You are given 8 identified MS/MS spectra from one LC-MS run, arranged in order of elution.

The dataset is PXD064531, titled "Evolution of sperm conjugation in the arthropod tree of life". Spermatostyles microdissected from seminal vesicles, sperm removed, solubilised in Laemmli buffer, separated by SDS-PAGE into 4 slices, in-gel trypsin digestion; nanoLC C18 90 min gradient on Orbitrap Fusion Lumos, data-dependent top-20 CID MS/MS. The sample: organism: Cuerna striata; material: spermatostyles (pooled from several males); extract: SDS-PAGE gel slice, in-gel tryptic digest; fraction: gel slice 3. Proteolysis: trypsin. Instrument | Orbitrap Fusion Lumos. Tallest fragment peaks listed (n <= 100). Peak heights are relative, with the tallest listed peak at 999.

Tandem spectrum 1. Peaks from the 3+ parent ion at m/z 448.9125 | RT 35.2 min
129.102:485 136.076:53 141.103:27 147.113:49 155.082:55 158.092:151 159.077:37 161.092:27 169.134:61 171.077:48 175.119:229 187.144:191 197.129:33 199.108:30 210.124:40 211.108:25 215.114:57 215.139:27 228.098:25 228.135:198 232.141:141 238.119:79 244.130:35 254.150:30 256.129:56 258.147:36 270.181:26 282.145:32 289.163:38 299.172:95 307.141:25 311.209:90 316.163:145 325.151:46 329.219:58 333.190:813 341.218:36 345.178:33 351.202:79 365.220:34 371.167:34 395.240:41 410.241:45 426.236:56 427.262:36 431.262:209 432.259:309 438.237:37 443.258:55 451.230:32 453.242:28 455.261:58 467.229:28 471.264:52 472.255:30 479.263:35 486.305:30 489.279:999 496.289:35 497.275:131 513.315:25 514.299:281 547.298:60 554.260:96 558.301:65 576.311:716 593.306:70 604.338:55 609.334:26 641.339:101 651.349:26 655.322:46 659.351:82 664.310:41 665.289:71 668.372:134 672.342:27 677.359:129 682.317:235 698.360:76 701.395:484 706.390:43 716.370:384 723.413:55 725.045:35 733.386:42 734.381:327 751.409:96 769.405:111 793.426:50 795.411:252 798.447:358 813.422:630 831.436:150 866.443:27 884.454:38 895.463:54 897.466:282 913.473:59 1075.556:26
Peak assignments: 489.28: y(5) | 333.19: y(3) | 576.31: y(6) | 813.42: y(9)-H2O | 716.37: y(8)-H2O | 734.38: y(8) | 432.26: y(4) | 514.30: b(5) | 175.12: y(1) | 228.14: internal LN | 158.09: y(1)-NH3 | 831.44: y(9) | 316.16: y(3)-NH3 | 232.14: y(2) | 668.37: b(7) | 497.28: b(5)-NH3 | 677.36: y(7) | 751.41: b(8)-H2O | 299.17: internal LNA | 311.21: b(3)-H2O | 659.35: y(7)-H2O | 238.12: internal PGT-H2O | 558.30: y(6)-H2O | 913.47: b(10) | 329.22: b(3) | 215.11: y(2)-NH3 | 256.13: internal PGT | 426.24: b(4)-NH3 | 443.26: b(4) | 155.08: internal PG | 895.46: b(10)-H2O | 471.26: y(5)-H2O | 884.45: y(10)-H2O | 159.08: internal GT | 258.15: internal GVT | 244.13: internal SGV | 496.29: b(5)-H2O | 345.18: internal TSGV | 486.31: a(5) | 472.26: y(5)-NH3 | 199.11: b(2)-NH3 | 651.35: b(7)-NH3
Best candidate: SKLNAPGTSGVTGR, 95%
Precursor mass error: -0.0 ppm
Backbone bonds with an ion: 11 of 13

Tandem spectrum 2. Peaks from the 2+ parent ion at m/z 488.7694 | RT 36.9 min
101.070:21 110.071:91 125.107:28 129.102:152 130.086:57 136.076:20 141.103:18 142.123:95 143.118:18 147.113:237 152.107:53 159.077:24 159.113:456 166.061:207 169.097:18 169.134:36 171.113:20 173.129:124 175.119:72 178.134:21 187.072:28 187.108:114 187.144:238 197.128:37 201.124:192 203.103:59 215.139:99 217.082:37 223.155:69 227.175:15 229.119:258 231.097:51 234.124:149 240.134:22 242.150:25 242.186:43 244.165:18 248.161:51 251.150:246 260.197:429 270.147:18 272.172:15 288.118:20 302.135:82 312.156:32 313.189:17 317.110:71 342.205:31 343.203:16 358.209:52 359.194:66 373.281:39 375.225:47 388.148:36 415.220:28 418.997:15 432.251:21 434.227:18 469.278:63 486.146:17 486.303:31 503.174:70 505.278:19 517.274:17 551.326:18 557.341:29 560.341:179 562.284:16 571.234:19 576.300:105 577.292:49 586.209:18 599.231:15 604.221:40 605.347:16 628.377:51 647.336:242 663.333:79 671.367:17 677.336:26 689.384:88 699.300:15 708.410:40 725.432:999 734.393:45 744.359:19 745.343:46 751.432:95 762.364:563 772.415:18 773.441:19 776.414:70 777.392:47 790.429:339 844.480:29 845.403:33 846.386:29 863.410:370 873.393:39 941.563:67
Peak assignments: 147.11: y(1) | 201.12: b(2) | 129.10: y(1)-H2O | 173.13: a(2) | 663.33: y(6) | 776.41: y(7) | 130.09: y(1)-NH3 | 248.16: y(2) | 101.07: imm(Q) | 434.23: y(4) | 562.28: y(5)
Best candidate: SIITQEGTK, 90%; SVTEAIQTK, 5%
The evidence is split between these peptides.
Precursor mass error: +0.6 ppm
Backbone bonds with an ion: 6 of 8

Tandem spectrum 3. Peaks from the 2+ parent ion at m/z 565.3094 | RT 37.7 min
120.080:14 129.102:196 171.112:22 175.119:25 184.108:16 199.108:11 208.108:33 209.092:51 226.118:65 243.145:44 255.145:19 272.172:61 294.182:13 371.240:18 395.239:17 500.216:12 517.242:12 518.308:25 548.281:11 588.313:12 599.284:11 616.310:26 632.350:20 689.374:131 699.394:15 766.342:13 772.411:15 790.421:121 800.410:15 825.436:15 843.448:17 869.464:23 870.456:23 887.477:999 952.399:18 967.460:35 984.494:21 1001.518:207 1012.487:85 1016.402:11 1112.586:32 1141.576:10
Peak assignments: 887.48: y(8) | 1001.52: y(9) | 689.37: y(6) | 790.42: y(7) | 226.12: b(2)-NH3 | 272.17: y(2) | 243.15: b(2) | 616.31: internal PTGNFV | 175.12: y(1) | 518.31: y(4) | 869.46: y(8)-H2O | 171.11: internal PT-CO | 984.49: y(9)-NH3 | 632.35: y(5) | 255.15: y(2)-NH3 | 371.24: y(3) | 772.41: y(7)-H2O | 120.08: imm(F) | 517.24: internal PTGNF | 199.11: internal PT
Best candidate: KNPTGNFVPR, 99%
Precursor mass error: +0.2 ppm
Backbone bonds with an ion: 9 of 9

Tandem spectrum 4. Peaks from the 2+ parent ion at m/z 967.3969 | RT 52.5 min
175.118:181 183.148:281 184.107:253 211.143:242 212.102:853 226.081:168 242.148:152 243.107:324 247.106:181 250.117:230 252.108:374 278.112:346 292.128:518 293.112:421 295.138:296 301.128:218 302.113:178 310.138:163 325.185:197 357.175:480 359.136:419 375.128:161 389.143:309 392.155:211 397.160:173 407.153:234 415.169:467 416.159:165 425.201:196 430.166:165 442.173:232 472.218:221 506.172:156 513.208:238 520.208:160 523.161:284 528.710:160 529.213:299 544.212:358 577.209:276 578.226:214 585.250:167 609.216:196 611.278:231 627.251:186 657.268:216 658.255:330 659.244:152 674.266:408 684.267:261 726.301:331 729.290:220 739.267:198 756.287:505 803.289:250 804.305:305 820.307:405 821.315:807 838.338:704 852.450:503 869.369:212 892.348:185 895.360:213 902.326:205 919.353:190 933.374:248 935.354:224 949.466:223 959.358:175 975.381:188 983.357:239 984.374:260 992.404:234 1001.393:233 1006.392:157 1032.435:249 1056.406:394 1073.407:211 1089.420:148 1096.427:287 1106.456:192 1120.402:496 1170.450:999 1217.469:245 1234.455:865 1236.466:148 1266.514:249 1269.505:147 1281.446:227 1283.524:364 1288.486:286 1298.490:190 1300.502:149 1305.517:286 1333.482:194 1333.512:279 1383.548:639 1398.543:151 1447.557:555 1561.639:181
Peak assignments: 821.32: y(6)-NH3 | 838.34: y(6) | 292.13: y(2)-H2O | 293.11: y(2)-NH3 | 674.27: b(11)^2+ | 658.26: y(10)^2+ | 804.31: b(13)-NH3^2+ | 1096.43: b(9) | 183.15: a(2) | 684.27: y(5)-NH3 | 984.37: y(7)-NH3 | 1032.44: b(9)-CH4SO | 933.37: b(8) | 211.14: b(2) | 407.15: y(3)-NH3 | 1001.39: y(7) | 472.22: b(4) | 869.37: b(8)-CH4SO | 902.33: y(14)-NH3^2+ | 325.19: b(3) | 1298.49: y(10)-NH3 | 310.14: y(2)
Best candidate: IPNM[Oxidation]M[Oxidation]ANEYHNYNQY, 99%
Precursor mass error: +1.1 ppm
Backbone bonds with an ion: 8 of 14

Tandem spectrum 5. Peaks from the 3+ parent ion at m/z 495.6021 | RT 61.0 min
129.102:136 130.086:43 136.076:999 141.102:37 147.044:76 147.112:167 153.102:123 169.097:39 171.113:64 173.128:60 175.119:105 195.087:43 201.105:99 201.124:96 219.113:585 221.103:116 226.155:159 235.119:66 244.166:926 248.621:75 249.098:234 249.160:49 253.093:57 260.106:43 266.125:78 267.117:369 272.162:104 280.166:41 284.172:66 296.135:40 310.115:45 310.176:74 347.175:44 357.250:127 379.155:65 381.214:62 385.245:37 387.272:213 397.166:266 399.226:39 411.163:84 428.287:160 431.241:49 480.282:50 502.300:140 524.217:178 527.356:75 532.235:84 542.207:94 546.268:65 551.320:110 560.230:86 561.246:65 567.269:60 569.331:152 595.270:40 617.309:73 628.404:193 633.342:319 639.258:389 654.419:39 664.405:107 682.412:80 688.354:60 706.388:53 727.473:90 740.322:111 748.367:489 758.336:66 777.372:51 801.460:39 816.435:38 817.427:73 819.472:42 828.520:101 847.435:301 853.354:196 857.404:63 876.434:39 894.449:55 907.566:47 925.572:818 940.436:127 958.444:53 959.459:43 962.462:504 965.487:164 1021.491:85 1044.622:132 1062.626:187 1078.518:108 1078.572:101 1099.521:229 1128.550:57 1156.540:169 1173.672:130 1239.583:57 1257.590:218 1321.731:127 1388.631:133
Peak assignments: 136.08: imm(Y) | 244.17: y(2) | 925.57: y(9) | 267.12: a(2) | 397.17: internal MQH | 628.40: y(6) | 1062.63: y(10) | 147.11: y(1) | 428.29: y(4) | 226.16: y(2)-H2O | 569.33: internal PTVTVA | 129.10: y(1)-H2O | 1044.62: y(10)-H2O | 1173.67: y(11)-NH3 | 1321.73: y(12) | 357.25: y(3) | 940.44: b(8)-H2O | 740.32: b(6)-H2O | 272.16: internal TVA | 828.52: y(8) | 201.12: internal TV | 727.47: y(7) | 560.23: b(4) | 532.24: a(4) | 266.13: internal QH | 527.36: y(5) | 235.12: internal HP | 758.34: b(6) | 171.11: internal VA | 857.40: b(7) | 173.13: internal TV-CO | 1128.55: b(10) | 958.44: b(8) | 907.57: y(9)-H2O | 130.09: y(1)-NH3 | 260.11: internal MQ | 399.23: internal PTVT | 385.25: internal TVAL
Best candidate: YMQHPTVTVALPK, 99%
Precursor mass error: -0.8 ppm
Backbone bonds with an ion: 11 of 12

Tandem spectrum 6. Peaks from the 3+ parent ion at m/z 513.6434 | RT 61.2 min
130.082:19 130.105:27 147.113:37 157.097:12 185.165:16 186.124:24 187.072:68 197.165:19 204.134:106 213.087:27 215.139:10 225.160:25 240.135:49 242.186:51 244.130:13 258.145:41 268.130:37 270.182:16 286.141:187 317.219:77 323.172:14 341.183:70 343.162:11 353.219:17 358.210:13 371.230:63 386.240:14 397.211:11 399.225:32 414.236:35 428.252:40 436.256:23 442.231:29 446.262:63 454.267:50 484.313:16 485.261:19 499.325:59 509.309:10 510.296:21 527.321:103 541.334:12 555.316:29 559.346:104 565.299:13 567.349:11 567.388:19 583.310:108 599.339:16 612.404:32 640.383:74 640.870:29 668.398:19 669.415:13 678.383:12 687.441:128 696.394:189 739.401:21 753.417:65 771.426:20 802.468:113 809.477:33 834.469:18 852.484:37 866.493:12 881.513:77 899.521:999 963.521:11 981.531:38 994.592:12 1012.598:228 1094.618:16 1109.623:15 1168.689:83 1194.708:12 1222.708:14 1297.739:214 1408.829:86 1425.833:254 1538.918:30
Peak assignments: 899.52: y(8) | 1425.83: y(13) | 1012.60: y(9) | 1297.74: y(12) | 696.39: internal PDKLEI | 286.14: internal EGV | 687.44: y(6) | 802.47: y(7) | 583.31: internal PDKLE | 204.13: y(2) | 559.35: y(5) | 527.32: b(5) | 1168.69: y(11) | 881.51: y(8)-H2O | 317.22: y(3) | 341.18: internal PDK | 187.07: internal EG | 446.26: y(4) | 371.23: b(3) | 499.33: a(5) | 242.19: b(2) | 454.27: internal LPDK | 240.14: internal KE-H2O | 258.15: internal KE | 428.25: b(4) | 268.13: internal EGV-H2O | 147.11: y(1) | 852.48: b(8) | 414.24: internal KEGV | 399.23: internal EGVL | 1538.92: p | 213.09: internal PD | 225.16: b(2)-NH3 | 186.12: y(2)-H2O | 510.30: b(5)-NH3 | 668.40: b(12)^2+ | 834.47: b(8)-H2O | 353.22: b(3)-H2O | 270.18: internal GVL | 484.31: internal KLEI | 1222.71: b(11) | 244.13: internal DK | 1194.71: a(11) | 157.10: internal GV | 541.33: y(5)-H2O | 994.59: y(9)-H2O | 509.31: b(5)-H2O
Best candidate: LKEGVLPDKLEIGK, 99%
Precursor mass error: +0.3 ppm
Backbone bonds with an ion: 13 of 13

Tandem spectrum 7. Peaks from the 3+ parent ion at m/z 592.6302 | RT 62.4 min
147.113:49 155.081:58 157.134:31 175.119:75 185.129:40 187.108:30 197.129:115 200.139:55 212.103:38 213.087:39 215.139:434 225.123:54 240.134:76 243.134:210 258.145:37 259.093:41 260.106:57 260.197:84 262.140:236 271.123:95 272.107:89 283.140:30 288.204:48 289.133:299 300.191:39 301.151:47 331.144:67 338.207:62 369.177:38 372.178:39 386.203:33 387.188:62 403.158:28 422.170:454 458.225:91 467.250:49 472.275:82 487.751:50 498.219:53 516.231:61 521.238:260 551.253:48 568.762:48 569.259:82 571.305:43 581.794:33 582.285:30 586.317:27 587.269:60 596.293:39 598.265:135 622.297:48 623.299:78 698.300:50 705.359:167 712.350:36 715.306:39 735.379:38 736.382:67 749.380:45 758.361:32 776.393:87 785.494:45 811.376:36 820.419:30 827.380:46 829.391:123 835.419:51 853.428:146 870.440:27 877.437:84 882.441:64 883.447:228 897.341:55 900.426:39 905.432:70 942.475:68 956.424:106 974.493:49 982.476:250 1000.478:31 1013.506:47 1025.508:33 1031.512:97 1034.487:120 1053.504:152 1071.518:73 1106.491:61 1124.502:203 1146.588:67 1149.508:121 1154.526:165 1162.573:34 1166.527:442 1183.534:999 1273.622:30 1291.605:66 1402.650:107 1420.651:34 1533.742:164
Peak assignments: 422.17: y(3) | 215.14: a(2) | 521.24: y(4) | 982.48: b(8)-H2O | 262.14: y(2) | 243.13: b(2) | 705.36: y(6) | 1533.74: y(13) | 1053.50: b(9)-H2O | 853.43: b(7)-H2O | 1034.49: y(9) | 1402.65: y(12)-H2O | 458.23: internal KEEA | 776.39: y(7) | 1071.52: b(9) | 905.43: y(8) | 331.14: internal AVC[Carbamidomethyl] | 1291.61: y(11) | 338.21: b(3)-H2O | 387.19: internal EEK | 516.23: internal EEKE | 225.12: b(2)-H2O | 467.25: b(4)-H2O | 372.18: internal LEE | 596.29: b(5)-H2O | 369.18: internal EEK-H2O | 1420.65: y(12) | 1162.57: y(10) | 581.79: y(10)^2+ | 758.36: y(13)-H2O^2+ | 1000.48: b(8) | 1273.62: y(11)-H2O
Best candidate: ELLEEKEEALAVC[Carbamidomethyl]KD, 99%
Precursor mass error: +1.6 ppm
Backbone bonds with an ion: 11 of 14

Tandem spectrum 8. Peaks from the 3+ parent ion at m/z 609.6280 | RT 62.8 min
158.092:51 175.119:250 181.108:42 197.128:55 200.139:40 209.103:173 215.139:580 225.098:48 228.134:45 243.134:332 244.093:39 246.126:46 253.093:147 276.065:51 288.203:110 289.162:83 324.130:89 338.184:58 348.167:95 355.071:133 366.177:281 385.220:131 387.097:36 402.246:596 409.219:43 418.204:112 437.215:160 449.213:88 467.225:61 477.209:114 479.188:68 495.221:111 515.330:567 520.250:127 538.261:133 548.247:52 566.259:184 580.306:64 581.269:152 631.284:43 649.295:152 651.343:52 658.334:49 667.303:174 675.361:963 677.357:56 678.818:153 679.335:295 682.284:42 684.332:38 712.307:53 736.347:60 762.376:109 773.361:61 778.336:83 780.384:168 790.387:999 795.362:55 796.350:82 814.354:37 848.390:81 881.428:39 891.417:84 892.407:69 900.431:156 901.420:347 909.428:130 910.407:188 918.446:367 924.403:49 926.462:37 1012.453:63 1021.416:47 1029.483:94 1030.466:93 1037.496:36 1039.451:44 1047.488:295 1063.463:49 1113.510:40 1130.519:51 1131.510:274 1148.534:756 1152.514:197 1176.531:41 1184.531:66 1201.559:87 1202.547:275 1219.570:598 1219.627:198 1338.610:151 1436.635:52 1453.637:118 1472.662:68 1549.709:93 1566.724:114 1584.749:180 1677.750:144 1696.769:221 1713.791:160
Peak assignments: 790.39: y(6) | 675.36: y(5) | 1148.53: y(9) | 1219.57: y(10) | 402.25: y(3) | 215.14: a(2) | 515.33: y(4) | 918.45: y(7) | 901.42: y(7)-NH3 | 243.13: b(2) | 1047.49: y(8) | 679.34: b(6) | 366.18: internal LDH | 1202.55: y(10)-NH3 | 1131.51: y(9)-NH3 | 175.12: y(1) | 1696.77: y(14)-NH3 | 1152.51: b(10) | 566.26: y(9)-NH3^2+ | 1584.75: y(13) | 209.10: internal HA | 780.38: b(7) | 437.22: internal LDHA | 1713.79: y(14) | 900.43: y(7)-H2O | 678.82: y(11)^2+ | 1338.61: y(11)-H2O | 253.09: internal DH | 385.22: y(3)-NH3 | 909.43: b(8) | 1453.64: y(12)-H2O | 1566.72: y(13)-H2O | 495.22: internal ELDH | 288.20: y(2) | 762.38: b(7)-H2O | 1029.48: y(8)-H2O | 1030.47: y(8)-NH3 | 324.13: internal DHA | 1201.56: y(10)-H2O | 891.42: b(8)-H2O | 848.39: y(14)-H2O^2+ | 773.36: y(6)-NH3 | 338.18: y(5)^2+ | 651.34: a(6) | 1130.52: y(9)-H2O | 276.07: internal DC[Carbamidomethyl] | 158.09: y(1)-NH3 | 658.33: y(5)-NH3 | 225.10: internal DH-CO | 228.13: internal IN | 181.11: internal HA-CO | 200.14: internal IN-CO | 244.09: internal QD | 1037.50: b(9)
Best candidate: LELDHATEQDC[Carbamidomethyl]INIR, 99%
Precursor mass error: -0.4 ppm
Backbone bonds with an ion: 13 of 14